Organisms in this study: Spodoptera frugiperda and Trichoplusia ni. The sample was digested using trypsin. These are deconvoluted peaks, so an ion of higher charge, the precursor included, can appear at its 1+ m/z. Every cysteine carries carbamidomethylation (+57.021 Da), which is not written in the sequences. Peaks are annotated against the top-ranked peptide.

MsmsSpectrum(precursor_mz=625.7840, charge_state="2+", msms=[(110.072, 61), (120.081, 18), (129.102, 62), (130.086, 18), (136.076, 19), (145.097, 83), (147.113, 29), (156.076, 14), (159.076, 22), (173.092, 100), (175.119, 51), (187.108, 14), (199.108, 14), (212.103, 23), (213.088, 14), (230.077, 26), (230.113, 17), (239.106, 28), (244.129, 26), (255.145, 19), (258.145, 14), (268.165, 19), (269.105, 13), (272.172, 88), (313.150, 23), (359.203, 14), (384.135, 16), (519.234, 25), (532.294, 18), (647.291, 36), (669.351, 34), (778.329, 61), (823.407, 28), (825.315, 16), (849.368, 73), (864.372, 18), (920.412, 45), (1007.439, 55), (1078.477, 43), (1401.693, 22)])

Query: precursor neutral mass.
1249.553 Da, obtained as 2 × (m/z − 1.00728).

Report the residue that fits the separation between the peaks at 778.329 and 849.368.
Between the peaks lies a gap of 71.039, matching alanine (A), for which the residue mass is 71.037.

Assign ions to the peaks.
b2+	173.092
y2+	272.172
a2+	145.097
y7+	849.368
y6+	778.329
y9+	1007.439
y1+	175.119
y8+	920.412
y10+	1078.477
y5+	647.291
b3+	244.129
y4+	519.234
b4-H2O+	313.150
int. AAS-H2O	212.103
int. AS	159.076
y2-NH3+	255.145
int. AAS	230.113
y3+	359.203

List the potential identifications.
TAASAAMQCSPR, probability 99%

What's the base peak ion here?
m/z 173.092 is labelled b2+, which refers to the first 2 residues (TA), charge 1+.

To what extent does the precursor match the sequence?
theoretical_mz=625.7844; error=-0.7 ppm.

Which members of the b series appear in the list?
b2 and b3.

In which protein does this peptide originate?
SFRICE_009718 (SFRICE_009718, A0A2H1VLI5, Spodoptera frugiperda), residues 1609 to 1620 (not unique: other genes encoding it, 1).